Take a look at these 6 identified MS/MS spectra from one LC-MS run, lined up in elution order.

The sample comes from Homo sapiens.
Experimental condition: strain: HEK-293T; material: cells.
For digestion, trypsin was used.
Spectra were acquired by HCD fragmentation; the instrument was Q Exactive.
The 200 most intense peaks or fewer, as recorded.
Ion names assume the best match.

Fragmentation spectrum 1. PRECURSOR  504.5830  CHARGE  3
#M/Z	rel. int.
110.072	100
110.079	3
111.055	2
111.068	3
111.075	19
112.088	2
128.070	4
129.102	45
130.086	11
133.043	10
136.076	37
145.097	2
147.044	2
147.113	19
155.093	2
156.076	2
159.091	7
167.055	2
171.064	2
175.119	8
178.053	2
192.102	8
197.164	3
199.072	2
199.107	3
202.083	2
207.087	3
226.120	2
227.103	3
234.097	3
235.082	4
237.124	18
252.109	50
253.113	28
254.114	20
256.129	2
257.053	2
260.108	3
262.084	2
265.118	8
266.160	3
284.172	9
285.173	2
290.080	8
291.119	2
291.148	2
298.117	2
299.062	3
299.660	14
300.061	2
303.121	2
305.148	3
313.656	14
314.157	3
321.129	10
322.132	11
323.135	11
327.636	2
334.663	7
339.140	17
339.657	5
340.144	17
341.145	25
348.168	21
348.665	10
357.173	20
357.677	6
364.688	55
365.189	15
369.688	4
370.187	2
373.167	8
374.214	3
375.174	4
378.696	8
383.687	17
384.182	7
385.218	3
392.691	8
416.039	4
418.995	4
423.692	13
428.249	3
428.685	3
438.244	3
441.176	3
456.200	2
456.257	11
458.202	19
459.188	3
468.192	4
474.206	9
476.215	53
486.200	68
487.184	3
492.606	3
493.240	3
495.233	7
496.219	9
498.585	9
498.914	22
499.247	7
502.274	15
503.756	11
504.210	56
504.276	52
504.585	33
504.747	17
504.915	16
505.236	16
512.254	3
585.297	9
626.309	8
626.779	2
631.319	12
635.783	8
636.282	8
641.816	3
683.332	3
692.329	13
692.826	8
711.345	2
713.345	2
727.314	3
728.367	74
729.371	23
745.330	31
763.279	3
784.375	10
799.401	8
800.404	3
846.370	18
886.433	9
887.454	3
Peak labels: y1 +R at 175.119, y3 +QA at 374.214, y4 +Q at 502.274, y5 +E at 631.319, y6 +P at 728.367, y6^2 at 364.688, y7 +A at 799.401, y8 +S at 886.433, y9^2 +H at 512.254, y11^2 +C(cam)S at 635.783, y12^2 +I at 692.329, b5 at 626.309, b5^2 at 313.656, b6 +S at 713.345, b6^2 at 357.173, b7 +A at 784.375, b7^2 at 392.691, y6-17 at 711.345, y11-18^2 at 626.779, y12-18^2 at 683.332, b5-17^2 at 305.148, b6-18^2 at 348.168, b6-17^2 at 348.665, b7-18^2 at 383.687, b7-17^2 at 384.182, prec-18^3 at 498.585, prec-17^3 at 498.914, prec^3 at 504.585, int SAP at 256.129, imm(H) at 110.072, imm(R-17) at 112.088, imm(C(cam)) at 133.043, b5^2 13C at 314.157, b6^2 13C at 357.677, y6^2 13C at 365.189, prec-17^3 13C at 499.247, prec^3 13C at 504.915, y11^2 13C at 636.282, y12^2 13C at 692.826, y6 13C at 729.371, y7 13C at 800.404
Peptide: KIC(cam)SHSAPEQQAR
Posterior probability: 0.99

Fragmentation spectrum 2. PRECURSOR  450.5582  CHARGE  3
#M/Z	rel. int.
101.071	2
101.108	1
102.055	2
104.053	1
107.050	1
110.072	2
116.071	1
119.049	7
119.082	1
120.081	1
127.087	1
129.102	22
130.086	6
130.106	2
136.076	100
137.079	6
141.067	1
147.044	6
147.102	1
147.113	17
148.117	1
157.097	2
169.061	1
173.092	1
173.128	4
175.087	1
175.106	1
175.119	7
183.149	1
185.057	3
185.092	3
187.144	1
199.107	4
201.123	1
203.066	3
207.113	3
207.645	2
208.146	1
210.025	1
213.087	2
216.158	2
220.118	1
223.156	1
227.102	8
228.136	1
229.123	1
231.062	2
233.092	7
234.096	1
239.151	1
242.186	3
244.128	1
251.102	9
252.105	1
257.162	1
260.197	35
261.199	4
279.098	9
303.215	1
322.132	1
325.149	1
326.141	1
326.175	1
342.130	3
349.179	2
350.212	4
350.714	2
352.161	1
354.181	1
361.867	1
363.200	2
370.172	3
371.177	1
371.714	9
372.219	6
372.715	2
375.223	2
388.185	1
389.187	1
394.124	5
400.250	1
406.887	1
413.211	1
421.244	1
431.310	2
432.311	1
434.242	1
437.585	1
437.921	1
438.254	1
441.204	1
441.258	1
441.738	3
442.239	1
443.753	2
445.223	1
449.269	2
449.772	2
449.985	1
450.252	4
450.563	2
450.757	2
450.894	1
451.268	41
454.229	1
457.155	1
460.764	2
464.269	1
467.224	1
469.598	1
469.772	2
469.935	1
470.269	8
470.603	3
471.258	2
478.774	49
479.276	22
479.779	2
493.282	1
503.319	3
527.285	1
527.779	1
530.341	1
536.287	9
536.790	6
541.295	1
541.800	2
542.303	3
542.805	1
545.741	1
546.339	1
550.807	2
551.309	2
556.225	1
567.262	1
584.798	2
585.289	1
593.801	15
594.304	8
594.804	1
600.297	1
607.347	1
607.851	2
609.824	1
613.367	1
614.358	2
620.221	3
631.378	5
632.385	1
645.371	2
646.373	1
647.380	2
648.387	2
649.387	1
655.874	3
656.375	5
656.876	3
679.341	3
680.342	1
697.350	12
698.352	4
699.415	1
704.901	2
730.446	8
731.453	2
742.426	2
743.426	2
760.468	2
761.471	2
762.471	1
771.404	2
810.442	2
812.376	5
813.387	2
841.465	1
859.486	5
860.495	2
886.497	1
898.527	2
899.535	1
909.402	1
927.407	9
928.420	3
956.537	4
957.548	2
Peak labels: y1 +K at 147.113, y2 +I at 260.197, y3 +D at 375.223, y4 +K at 503.319, y5 +Q at 631.378, y6 +V at 730.446, y7 +E at 859.486, y8 +P at 956.537, y8^2 at 478.774, y9^2 +D at 536.287, y10^2 +D at 593.801, b2 +YD at 279.098, b3 +D at 394.124, b5 +PE at 620.221, b9^2 at 545.741, y1-18 at 129.102, y1-17 at 130.086, y2-18 at 242.186, y5-18 at 613.367, y7-18^2 at 421.244, y8-18^2 at 469.772, y9-18^2 at 527.285, y9-17^2 at 527.779, y10-18^2 at 584.798, y10-17^2 at 585.289, a2 at 251.102, int DP-28 at 185.092, int PE-28 at 199.107, int DD-28 at 203.066, int DP at 213.087, int PE at 227.102, int VQ at 228.136, int DD at 231.062, int KD at 244.128, int QK at 257.162, int DPE at 342.130, int PEVQ at 454.229, int DDPE at 457.155, int VQKD at 471.258, int PEVQKD at 697.350, imm(Q) at 101.071, imm(K) at 101.108, imm(E) at 102.055, imm(Y) at 136.076, y1-18 13C at 130.106, imm(Y) 13C at 137.079, y1 13C at 148.117, a2 13C at 252.105, y2 13C at 261.199, y8^2 13C at 479.276, y8^2 13C2 at 479.779, y9^2 13C at 536.790, y10^2 13C at 594.304, y10^2 13C2 at 594.804, y5 13C at 632.385, int PEVQKD 13C at 698.352, y6 13C at 731.453, y7 13C at 860.495, y8 13C at 957.548
Peptide: YDDPEVQKDIK
Posterior probability: 0.99

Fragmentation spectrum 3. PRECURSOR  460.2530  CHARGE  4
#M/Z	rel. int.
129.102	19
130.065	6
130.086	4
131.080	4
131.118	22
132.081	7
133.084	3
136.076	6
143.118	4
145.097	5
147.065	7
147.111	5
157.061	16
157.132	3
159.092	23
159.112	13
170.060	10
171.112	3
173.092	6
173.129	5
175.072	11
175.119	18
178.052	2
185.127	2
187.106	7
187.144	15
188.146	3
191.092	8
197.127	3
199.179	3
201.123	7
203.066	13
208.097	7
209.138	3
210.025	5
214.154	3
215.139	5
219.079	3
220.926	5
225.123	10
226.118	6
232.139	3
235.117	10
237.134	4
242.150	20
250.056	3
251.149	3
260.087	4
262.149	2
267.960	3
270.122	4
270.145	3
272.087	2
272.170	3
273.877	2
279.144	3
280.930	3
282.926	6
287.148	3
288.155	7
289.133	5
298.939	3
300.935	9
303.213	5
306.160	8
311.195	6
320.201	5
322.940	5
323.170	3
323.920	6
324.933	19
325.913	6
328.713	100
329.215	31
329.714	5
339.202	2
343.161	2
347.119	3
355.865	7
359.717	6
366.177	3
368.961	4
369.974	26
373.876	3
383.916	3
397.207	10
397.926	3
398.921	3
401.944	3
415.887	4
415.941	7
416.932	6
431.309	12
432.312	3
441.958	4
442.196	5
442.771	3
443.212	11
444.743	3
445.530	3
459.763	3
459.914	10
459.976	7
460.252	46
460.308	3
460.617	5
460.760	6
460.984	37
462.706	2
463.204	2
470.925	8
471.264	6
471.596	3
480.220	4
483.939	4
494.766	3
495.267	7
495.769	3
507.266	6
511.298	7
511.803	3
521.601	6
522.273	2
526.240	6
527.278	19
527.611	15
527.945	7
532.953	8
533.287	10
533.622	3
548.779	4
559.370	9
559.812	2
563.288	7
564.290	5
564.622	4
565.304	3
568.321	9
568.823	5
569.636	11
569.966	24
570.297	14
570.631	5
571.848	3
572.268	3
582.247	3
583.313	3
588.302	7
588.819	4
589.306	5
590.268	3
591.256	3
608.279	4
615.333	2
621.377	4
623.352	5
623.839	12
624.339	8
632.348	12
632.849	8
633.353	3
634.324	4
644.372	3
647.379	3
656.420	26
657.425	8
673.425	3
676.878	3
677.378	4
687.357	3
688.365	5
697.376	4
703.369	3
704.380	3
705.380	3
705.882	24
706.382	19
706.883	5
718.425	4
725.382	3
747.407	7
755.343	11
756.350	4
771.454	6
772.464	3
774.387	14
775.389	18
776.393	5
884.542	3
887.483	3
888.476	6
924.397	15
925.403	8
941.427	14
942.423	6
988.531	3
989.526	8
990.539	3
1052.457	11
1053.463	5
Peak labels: y1 +R at 175.119, y2 +K at 303.213, y3 +K at 431.309, y4 +Q at 559.370, y5 +P at 656.420, y5^2 at 328.713, y6 +D at 771.454, y7^2 +L at 442.771, y8^2 +H at 511.298, y9^2 +N at 568.321, y10^2 +Q at 632.348, y11^2 +F at 705.882, y11^3 at 470.925, y12^3 +W at 532.953, b2 +LQ at 242.150, y5-17^2 at 320.201, y9-17^2 at 559.812, y10-17^2 at 623.839, y11-17^2 at 697.376, b2-17 at 225.123, a2 at 214.154, prec^4 at 460.252, int HLD at 366.177, int NHLD at 480.220, int QWFQ at 590.268, imm(W) at 159.092, y5^2 13C at 329.215, y5^2 13C2 at 329.714, y3 13C at 432.312, y11^3 13C at 471.264, y11^3 13C2 at 471.596, y8^2 13C at 511.803, y12^3 13C at 533.287, y12^3 13C2 at 533.622, y9^2 13C at 568.823, y10-17^2 13C at 624.339, y10^2 13C at 632.849, y10^2 13C2 at 633.353, y5 13C at 657.425, y11^2 13C at 706.382, y11^2 13C2 at 706.883
Peptide: LQWFQNHLDPQKKR
Posterior probability: 0.99

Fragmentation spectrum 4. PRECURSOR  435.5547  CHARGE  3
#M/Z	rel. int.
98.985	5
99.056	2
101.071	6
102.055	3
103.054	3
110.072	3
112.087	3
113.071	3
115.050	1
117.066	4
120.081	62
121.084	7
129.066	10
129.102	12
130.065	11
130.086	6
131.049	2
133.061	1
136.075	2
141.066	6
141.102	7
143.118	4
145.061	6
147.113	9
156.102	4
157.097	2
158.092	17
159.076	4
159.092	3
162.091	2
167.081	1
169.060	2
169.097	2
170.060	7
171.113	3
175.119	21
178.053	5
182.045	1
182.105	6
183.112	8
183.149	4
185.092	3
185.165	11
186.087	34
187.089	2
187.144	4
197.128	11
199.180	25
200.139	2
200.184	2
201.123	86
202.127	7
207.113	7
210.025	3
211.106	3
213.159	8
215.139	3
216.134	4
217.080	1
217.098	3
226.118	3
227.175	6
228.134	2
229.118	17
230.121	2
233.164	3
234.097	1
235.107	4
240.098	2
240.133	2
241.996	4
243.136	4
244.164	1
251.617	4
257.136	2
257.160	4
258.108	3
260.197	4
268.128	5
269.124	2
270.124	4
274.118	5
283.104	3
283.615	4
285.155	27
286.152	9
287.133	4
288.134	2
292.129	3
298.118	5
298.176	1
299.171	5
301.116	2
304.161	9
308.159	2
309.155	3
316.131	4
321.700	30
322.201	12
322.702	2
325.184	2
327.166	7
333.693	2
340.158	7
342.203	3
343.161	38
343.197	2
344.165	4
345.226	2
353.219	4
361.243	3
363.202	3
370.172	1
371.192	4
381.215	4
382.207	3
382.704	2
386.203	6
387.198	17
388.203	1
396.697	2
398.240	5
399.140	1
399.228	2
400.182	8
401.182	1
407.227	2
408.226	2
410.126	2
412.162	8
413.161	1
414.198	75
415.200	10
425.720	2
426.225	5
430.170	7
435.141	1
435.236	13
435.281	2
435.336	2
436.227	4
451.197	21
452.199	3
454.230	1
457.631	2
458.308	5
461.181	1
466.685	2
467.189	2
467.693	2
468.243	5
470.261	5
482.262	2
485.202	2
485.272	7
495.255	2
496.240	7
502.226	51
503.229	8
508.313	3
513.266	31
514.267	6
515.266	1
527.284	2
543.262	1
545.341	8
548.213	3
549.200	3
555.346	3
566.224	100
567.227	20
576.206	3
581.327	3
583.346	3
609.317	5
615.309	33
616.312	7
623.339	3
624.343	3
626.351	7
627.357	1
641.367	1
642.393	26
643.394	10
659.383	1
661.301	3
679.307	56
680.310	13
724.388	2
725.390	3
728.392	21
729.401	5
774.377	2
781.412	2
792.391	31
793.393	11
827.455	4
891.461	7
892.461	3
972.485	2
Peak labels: y1 +R at 175.119, y2 +E at 304.161, y3 +M(ox) at 451.197, y4 +D at 566.224, y4^2 at 283.615, y5 +I at 679.307, y5^2 at 340.158, y6 +L at 792.391, y6^2 at 396.697, y7 +V at 891.461, b2 +DI at 229.118, b3 +N at 343.161, b4 +A at 414.198, b5 +V at 513.266, b6 +L at 626.351, y1-17 at 158.092, y2-18 at 286.152, y2-17 at 287.133, y3-64 at 387.198, y3-18^2 at 217.098, y4-64 at 502.226, y4-18 at 548.213, y4-17 at 549.200, y4-64^2 at 251.617, y5-64 at 615.309, y5-18 at 661.301, y5-64^2 at 308.159, y6-64 at 728.392, y6-18 at 774.377, b2-18 at 211.106, b5-18 at 495.255, b5-17 at 496.240, a2 at 201.123, a4 at 386.203, a5 at 485.272, int AV-28 at 143.118, int AV at 171.113, int VL-28 at 185.165, int NA at 186.087, int LI-28 at 199.180, int IN-28 at 200.139, int VL at 213.159, int LI at 227.175, int IN at 228.134, int NAV at 285.155, int INA at 299.171, int LID at 342.203, int INAV at 398.240, imm(E) at 102.055, imm(R-17) at 112.087, int NA 13C at 187.089, int LI-28 13C at 200.184, a2 13C at 202.127, b2 13C at 230.121, b3 13C at 344.165, y3-64 13C at 388.203, b4 13C at 415.200, y3 13C at 452.199, y4-64 13C at 503.229, b5 13C at 514.267, b5 13C2 at 515.266, y4 13C at 567.227, y5-64 13C at 616.312, b6 13C at 627.357, y5 13C at 680.310, y6-64 13C at 729.401, y6 13C at 793.393, y7 13C at 892.461
Peptide: DINAVLIDM(ox)ER
Posterior probability: 0.99

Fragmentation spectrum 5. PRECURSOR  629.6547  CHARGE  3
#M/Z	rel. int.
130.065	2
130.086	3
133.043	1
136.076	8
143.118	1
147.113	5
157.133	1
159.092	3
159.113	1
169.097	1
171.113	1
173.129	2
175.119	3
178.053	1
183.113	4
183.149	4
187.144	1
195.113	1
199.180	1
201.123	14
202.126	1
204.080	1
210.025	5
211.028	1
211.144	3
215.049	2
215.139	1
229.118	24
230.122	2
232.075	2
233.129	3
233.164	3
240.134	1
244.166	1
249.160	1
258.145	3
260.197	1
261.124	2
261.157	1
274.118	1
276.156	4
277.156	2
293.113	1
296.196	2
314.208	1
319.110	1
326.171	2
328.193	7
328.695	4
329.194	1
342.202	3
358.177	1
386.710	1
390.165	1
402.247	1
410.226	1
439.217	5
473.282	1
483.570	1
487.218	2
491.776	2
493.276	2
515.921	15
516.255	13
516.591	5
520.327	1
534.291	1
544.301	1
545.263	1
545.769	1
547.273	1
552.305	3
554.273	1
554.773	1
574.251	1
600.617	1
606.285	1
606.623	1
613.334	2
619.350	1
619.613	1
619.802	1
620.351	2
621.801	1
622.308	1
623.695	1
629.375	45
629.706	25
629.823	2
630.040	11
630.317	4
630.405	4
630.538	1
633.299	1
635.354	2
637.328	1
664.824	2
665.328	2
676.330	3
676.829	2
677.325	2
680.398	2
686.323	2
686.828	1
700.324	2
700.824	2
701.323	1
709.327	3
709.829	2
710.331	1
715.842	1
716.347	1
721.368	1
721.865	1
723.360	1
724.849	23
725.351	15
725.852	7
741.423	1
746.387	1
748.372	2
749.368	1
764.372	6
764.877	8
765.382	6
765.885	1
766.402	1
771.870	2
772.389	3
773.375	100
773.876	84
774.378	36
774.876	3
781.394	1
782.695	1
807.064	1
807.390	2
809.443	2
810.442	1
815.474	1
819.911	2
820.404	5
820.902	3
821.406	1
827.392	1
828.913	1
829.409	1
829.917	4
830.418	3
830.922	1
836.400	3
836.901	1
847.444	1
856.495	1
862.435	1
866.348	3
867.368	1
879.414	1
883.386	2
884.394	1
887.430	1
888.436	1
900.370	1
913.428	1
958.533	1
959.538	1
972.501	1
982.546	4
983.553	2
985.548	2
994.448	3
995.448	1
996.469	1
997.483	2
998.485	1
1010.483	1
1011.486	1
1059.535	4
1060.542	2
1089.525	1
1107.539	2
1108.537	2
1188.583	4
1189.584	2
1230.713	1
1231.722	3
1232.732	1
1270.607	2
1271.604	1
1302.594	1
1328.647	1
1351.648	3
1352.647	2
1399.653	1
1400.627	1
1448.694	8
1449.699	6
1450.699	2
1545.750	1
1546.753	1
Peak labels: y1 +K at 147.113, y2 +E at 276.156, y3 +Y at 439.217, y4 +L at 552.305, y5 +K at 680.398, y6 +E at 809.443, y7 +Y at 972.501, y8 +S at 1059.535, y9 +E at 1188.583, y10 +Y at 1351.648, y10^2 at 676.330, y11 +P at 1448.694, y11^2 at 724.849, y12 +P at 1545.750, y12^2 at 773.375, y12^3 at 515.921, y13^2 +I at 829.917, y14^2 +D at 887.430, b2 +ID at 229.118, b3 +I at 342.202, y1-17 at 130.086, y2-18 at 258.145, y4-18 at 534.291, y11-18^2 at 715.842, y12-18^2 at 764.372, a2 at 201.123, a3 at 314.208, int IP-28 at 183.149, int PP at 195.113, int IP at 211.144, int PY-28 at 233.129, int LY-28 at 249.160, int PY at 261.124, int LY at 277.156, int YE at 293.113, int DIP at 326.171, int PPY at 358.177, int PYE at 390.165, int PPYE at 487.218, int PPYES at 574.251, imm(Y) at 136.076, a2 13C at 202.126, b2 13C at 230.122, y12^3 13C at 516.255, y12^3 13C2 at 516.591, y10^2 13C at 676.829, y10^2 13C2 at 677.325, y11-18^2 13C at 716.347, y11^2 13C at 725.351, y11^2 13C2 at 725.852, y12-18^2 13C at 764.877, y12-18^2 13C2 at 765.382, y12-18^2 13C3 at 765.885, y12^2 13C at 773.876, y12^2 13C2 at 774.378, y12^2 13C3 at 774.876, y6 13C at 810.442, y13^2 13C at 830.418, y13^2 13C2 at 830.922, y8 13C at 1060.542, y9 13C at 1189.584, y10 13C at 1352.647, y11 13C at 1449.699, y11 13C2 at 1450.699, y12 13C at 1546.753
Peptide: IDIPPYESYEKLYEK
Posterior probability: 0.99

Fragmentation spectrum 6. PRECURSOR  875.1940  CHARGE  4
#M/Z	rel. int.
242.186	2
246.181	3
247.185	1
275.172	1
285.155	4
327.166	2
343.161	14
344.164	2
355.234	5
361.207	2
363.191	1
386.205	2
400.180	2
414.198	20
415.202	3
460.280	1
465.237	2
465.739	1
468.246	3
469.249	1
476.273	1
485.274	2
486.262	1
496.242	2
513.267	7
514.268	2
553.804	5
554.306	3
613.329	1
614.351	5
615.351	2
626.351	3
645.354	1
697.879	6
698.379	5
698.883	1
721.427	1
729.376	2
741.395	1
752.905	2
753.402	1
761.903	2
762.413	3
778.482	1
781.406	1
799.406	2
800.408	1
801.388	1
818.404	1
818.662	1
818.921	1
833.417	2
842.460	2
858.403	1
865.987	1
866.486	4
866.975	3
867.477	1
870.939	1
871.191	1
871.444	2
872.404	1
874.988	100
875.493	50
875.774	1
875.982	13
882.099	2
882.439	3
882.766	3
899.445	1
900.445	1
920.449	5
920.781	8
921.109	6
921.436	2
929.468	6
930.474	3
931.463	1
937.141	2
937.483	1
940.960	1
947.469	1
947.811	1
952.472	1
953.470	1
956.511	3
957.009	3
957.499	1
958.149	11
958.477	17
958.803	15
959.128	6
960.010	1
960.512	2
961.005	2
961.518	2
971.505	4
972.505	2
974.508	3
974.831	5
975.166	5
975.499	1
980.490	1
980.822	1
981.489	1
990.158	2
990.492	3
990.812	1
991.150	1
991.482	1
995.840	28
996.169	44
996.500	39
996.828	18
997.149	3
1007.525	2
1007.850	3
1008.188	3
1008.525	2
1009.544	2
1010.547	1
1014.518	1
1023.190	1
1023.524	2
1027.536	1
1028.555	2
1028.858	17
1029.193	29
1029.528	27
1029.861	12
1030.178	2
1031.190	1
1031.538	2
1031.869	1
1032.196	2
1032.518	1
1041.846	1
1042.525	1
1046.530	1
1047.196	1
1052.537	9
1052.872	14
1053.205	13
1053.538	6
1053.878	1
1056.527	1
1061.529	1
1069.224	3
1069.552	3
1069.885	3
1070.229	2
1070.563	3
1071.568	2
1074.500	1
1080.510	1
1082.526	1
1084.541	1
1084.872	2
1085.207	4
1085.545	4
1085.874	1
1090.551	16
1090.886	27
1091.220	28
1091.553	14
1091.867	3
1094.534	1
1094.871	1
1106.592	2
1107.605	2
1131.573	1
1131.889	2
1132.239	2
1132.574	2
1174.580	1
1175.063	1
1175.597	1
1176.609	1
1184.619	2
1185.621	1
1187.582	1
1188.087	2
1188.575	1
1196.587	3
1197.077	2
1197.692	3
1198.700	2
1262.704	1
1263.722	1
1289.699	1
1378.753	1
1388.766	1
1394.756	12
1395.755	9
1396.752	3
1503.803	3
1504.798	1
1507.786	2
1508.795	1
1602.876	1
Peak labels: y3 +TDK at 363.191, y4 +L at 476.273, y5 +H at 613.329, y6 +W at 799.406, y8 +PI at 1009.544, y9 +P at 1106.592, y9^2 at 553.804, y16^2 at 956.511, y18^2 +GD at 1042.525, y20^2 +RQ at 1184.619, y22^3 +M(ox)E at 882.099, y23^3 +D at 920.449, y24^3 +I at 958.149, y25^3 +L at 995.840, y26^3 +V at 1028.858, y27^3 +A at 1052.537, y28^3 +N at 1090.551, b3 +DIN at 343.161, b4 +A at 414.198, b5 +V at 513.267, b6 +L at 626.351, b21^2 at 1196.587, y6-18 at 781.406, y20-18^2 at 1175.597, b5-17 at 496.242, b7-18 at 721.427, b21-18^2 at 1187.582, a4 at 386.205, a5 at 485.274, prec-17^4 at 870.939, int NAV at 285.155, int QGDV at 400.180, b3 13C at 344.164, b4 13C at 415.202, b5 13C at 514.268, y9^2 13C at 554.306, y6 13C at 800.408, prec-17^4 13C at 871.191, prec-17^4 13C2 at 871.444, y22^3 13C at 882.439, y22^3 13C2 at 882.766, y23^3 13C at 920.781, y23^3 13C2 at 921.109, y23^3 13C3 at 921.436, y16^2 13C at 957.009, y24^3 13C at 958.477, y24^3 13C2 at 958.803, y25^3 13C at 996.169, y25^3 13C2 at 996.500, y25^3 13C3 at 996.828, y8 13C at 1010.547, y26^3 13C at 1029.193, y26^3 13C2 at 1029.528, y26^3 13C3 at 1029.861, y27^3 13C at 1052.872, y27^3 13C2 at 1053.205, y27^3 13C3 at 1053.538, y28^3 13C at 1090.886, y28^3 13C2 at 1091.220, y28^3 13C3 at 1091.553, y9 13C at 1107.605, b21-18^2 13C at 1188.087
Peptide: DINAVLIDM(ox)ERQGDVYRQGTTPPIWHLTDK
Posterior probability: 0.99